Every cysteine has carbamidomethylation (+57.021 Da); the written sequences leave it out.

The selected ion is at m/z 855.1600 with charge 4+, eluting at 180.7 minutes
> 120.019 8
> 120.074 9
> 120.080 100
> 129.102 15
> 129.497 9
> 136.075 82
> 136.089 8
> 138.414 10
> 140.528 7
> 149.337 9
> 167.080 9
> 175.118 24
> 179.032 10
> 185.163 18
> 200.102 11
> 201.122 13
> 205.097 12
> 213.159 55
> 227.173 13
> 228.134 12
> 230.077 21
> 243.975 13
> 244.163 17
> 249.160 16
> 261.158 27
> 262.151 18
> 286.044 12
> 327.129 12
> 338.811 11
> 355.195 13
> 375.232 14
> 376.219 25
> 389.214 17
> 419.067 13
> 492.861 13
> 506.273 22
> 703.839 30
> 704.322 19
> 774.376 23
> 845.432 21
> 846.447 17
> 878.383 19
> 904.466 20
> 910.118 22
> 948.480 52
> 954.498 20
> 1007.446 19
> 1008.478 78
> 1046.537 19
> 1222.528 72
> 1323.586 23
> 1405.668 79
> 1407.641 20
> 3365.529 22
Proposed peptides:
- LFQVSTLDAALSGTLSGVEGFTSQEDQEMLSR at M+1 0.90
Formula: C146H234N38O54S | Cleavages seen: 12 of 31 | Protein's organism: Homo sapiens | Observed mass: 3416.611 Da (M+1 peak)
Matched peaks: imm(F) at 120.080, y10 at 1222.528, b2 at 261.158, y1 at 175.118, y11 at 1323.586, y4 at 506.273, b8 at 904.466, y8 at 1007.446, b10 at 1046.537, y15²⁺ at 878.383, y2 at 262.151, b3 at 389.214, y3 at 375.232

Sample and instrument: This one is from Homo sapiens. Enzyme: trypsin. Ions fragmented via HCD.